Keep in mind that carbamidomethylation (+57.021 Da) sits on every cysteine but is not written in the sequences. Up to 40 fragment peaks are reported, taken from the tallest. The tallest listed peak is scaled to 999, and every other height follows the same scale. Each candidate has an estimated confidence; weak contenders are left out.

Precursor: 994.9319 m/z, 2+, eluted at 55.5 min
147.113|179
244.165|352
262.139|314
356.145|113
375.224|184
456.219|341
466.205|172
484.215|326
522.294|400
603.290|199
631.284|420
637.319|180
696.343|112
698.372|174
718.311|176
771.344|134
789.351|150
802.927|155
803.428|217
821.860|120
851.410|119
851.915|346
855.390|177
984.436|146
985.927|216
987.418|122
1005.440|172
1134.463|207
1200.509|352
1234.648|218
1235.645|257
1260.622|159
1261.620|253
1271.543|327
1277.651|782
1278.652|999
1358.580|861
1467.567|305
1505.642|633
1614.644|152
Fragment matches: 147.113 -> y1, 262.139 -> y2, 375.224 -> y3, 522.294 -> y4, 637.319 -> y5, 855.390 -> y7, 984.436 -> y8, 1200.509 -> y10, 1271.543 -> y11, 1358.580 -> y12, 1505.642 -> y13, 821.860 -> y14++, 484.215 -> b5, 631.284 -> b6, 718.311 -> b7, 789.351 -> b8, 1134.463 -> b11, 1467.567 -> b14, 1614.644 -> b15, 466.205 -> b5-H2O, 771.344 -> b8-H2O, 987.418 -> b10-H2O, 456.219 -> a5, 603.290 -> a6, 985.927 -> prec-H2O++
Peptide: ATSSHFSASEESMDFLDK (99%)
Modified residues: none
Molecular formula: C84H125N21O33S
Intensity explained: 61%
Cleavages seen: 12 of 17
Residues the ladder does not order: A1-S4, S9-E10, S12-M13

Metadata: This one is from Homo sapiens. Experimental condition: strain: U2OS; treatment: hydroxyurea; time: 24 h; extract: His10-SUMO-2 conjugate purification (denaturing). Proteins were cut into peptides with trypsin. These are HCD spectra.